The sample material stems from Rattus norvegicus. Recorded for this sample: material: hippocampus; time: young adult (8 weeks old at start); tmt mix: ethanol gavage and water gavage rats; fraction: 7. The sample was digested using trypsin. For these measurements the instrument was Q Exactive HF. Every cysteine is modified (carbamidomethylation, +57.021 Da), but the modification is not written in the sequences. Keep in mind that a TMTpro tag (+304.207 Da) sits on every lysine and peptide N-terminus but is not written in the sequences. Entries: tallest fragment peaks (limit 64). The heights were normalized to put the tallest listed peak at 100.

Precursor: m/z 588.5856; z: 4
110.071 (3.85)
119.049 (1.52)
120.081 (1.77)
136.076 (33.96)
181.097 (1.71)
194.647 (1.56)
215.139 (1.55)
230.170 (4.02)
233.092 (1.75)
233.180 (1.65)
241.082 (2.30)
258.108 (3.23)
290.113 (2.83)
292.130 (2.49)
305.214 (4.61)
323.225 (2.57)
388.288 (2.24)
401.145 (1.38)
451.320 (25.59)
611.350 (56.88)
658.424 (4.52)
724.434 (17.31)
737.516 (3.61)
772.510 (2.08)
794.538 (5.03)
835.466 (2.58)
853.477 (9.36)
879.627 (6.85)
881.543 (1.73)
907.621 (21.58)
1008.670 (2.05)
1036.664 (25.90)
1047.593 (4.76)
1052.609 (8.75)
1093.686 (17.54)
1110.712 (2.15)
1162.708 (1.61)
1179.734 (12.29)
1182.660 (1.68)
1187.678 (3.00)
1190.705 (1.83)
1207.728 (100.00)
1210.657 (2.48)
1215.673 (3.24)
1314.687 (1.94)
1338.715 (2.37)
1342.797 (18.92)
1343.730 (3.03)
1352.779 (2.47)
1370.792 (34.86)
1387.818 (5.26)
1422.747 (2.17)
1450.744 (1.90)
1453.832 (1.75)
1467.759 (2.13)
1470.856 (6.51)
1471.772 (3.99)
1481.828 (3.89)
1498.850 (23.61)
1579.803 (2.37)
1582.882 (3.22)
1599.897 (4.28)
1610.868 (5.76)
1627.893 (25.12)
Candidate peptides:
1. KGIEGNYQELCK (99%)
PTMs: only the fixed ones; Calculated mass: 2350.3137 Da; Precursor mass error: -0.2 ppm; Matched intensity: 83%; Protein: Long-chain-fatty-acid--CoA ligase 6 (Acsl6, P33124)
Ion assignments:
451.320,y1
611.350,y2
724.434,y3
853.477,y4
737.516,b1
794.538,b2
907.621,b3
1036.664,b4
1093.686,b5
1207.728,b6
1370.792,b7
1498.850,b8
1627.893,b9
835.466,y4-H2O
1190.705,b6-NH3
1352.779,b7-H2O
1481.828,b8-NH3
1610.868,b9-NH3
879.627,a3
1008.670,a4
1179.734,a6
1342.797,a7
1470.856,a8
1599.897,a9
258.108,internal-QE
292.130,internal-YQ
136.076,imm(Y)
305.214,tag ion